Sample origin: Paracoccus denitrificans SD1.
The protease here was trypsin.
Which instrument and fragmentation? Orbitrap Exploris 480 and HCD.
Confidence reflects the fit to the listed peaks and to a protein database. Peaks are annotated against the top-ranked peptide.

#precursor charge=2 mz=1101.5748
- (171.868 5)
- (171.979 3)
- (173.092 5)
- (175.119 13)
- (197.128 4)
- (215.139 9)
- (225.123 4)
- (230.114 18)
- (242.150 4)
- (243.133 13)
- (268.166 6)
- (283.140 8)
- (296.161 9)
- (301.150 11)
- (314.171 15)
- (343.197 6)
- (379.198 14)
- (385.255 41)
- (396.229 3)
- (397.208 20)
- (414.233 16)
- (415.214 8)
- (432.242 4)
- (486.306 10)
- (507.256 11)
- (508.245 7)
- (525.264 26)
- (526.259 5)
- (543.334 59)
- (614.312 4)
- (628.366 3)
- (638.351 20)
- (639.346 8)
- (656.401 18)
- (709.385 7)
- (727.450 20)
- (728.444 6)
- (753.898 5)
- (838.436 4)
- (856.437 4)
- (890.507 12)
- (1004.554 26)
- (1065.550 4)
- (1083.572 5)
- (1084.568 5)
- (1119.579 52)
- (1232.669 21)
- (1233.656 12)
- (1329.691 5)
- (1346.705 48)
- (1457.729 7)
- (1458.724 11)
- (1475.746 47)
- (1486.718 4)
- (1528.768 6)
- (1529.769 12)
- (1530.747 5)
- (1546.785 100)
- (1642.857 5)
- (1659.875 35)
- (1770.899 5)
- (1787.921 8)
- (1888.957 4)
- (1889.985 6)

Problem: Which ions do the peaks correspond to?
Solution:
- 175.12: y1+ +R
- 385.26: y3+ +PI
- 486.31: y4+ +T
- 543.33: y5+ +G
- 656.40: y6+ +I
- 727.45: y7+ +A
- 890.51: y8+ +Y
- 1004.55: y9+ +N
- 1119.58: y10+ +D
- 1232.67: y11+ +I
- 1346.71: y12+ +N
- 1475.75: y13+ +E
- 1546.79: y14+ +A
- 1659.88: y15+ +I
- 1787.92: y16+ +Q
- 1888.96: y17+ +T
- 243.13: b2+ +EL
- 314.17: b3+ +A
- 415.21: b4+ +T
- 856.44: b8+
- 1083.57: b10+ +NI
- 1329.69: y12-NH3+
- 1457.73: y13-H2O+
- 1458.72: y13-NH3+
- 1528.77: y14-H2O+
- 1529.77: y14-NH3+
- 1642.86: y15-NH3+
- 1770.90: y16-NH3+
- 225.12: b2-H2O+
- 296.16: b3-H2O+
- 397.21: b4-H2O+
- 525.26: b5-H2O+
- 526.26: b5-NH3+
- 638.35: b6-H2O+
- 639.35: b6-NH3+
- 709.39: b7-H2O+
- 838.44: b8-H2O+
- 1065.55: b10-H2O+
- 215.14: a2+
- 173.09: int. AT
- 230.11: int. TQ
- 242.15: int. QI
- 283.14: int. ATQ-H2O
- 301.15: int. ATQ
- 343.20: int. TQI
- 414.23: int. LATQ
- 1084.57: b10+ iso1

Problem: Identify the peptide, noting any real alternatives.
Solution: ELATQIAENIDNYAIGTPIR (confidence 99%)

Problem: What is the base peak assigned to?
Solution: Ion y14+ is the peak at m/z 1546.785: the last 14 residues (AENIDNYAIGTPIR), charge 1+.

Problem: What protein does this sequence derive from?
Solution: DEAD/DEAH box helicase domain protein (Pden_1743, A1B2U6), residues 151 to 170.

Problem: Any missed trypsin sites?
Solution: No site was missed.

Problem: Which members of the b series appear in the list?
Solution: b2, b3, b4, b8 and b10.